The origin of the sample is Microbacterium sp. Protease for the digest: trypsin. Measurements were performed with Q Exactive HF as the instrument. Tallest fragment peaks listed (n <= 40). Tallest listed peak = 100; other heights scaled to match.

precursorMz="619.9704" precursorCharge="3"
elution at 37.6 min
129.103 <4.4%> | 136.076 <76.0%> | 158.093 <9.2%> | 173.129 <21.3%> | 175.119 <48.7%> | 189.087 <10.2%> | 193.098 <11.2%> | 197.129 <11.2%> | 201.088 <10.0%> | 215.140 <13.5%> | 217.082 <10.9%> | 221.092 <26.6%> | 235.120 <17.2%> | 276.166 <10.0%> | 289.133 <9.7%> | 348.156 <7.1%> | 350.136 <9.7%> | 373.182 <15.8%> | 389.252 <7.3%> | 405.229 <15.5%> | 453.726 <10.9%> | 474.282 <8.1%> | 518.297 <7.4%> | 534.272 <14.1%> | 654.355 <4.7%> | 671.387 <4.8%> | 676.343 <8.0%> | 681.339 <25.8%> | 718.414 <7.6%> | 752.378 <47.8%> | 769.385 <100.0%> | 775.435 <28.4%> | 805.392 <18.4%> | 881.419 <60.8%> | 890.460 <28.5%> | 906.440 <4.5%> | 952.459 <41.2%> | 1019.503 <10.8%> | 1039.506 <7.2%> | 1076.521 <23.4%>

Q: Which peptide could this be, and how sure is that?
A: SERPIADHAEAFEVMR - 99%

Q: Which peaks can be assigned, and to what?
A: y1-NH3 = 158.09 | y1 = 175.12 | a2 = 189.09 | AE internal = 201.09 | b2 = 217.08 | y2-NH3 = 289.13 | EAF internal = 348.16 | b3 = 373.18 | y3 = 405.23 | b8 2+ = 453.73 | y4 = 534.27 | b6 = 654.36 | y5 = 681.34 | y6 = 752.38 | b7 = 769.39 | y7 = 881.42 | b8 = 906.44 | y8 = 952.46

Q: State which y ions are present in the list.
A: y1, y3, y4, y5, y6, y7 and y8.

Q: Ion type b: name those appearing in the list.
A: b2, b3, b6, b7 and b8.

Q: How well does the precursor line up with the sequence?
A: The error is +2.9 ppm relative to the theoretical m/z of 619.9686.

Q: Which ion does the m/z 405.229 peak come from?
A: The annotation at m/z 405.229 is y3, which stands for the last 3 residues (VMR), charge 1+.